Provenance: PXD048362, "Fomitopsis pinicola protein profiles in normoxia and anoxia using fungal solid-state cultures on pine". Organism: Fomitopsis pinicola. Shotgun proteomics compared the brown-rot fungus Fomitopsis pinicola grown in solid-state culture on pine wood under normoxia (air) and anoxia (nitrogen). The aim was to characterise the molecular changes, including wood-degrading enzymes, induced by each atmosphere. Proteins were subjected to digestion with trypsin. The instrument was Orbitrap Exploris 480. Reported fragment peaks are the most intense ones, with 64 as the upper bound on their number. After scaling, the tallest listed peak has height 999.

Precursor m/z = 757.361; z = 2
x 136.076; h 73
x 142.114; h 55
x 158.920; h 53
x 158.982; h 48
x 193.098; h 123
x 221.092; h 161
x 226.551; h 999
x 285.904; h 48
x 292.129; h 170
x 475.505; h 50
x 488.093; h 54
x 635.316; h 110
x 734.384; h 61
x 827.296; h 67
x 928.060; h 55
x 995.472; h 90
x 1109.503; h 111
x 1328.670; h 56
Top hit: GYALNC[Carbamidomethyl]TVASQAMK [0.90]
Modifications: carbamidomethylation on C6
Molecular formula: C63H104N18O21S2
Backbone bonds with an ion: 6 of 13
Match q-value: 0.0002
Order not shown by the fragments: G1-Y2, C6-T7, A9-K14
Labelled peaks: 136.076 [Imm-Y]; 193.098 [a2]; 221.092 [b2]; 292.129 [b3]; 635.316 [y6]; 734.384 [y7]; 995.472 [y9]; 1109.503 [y10]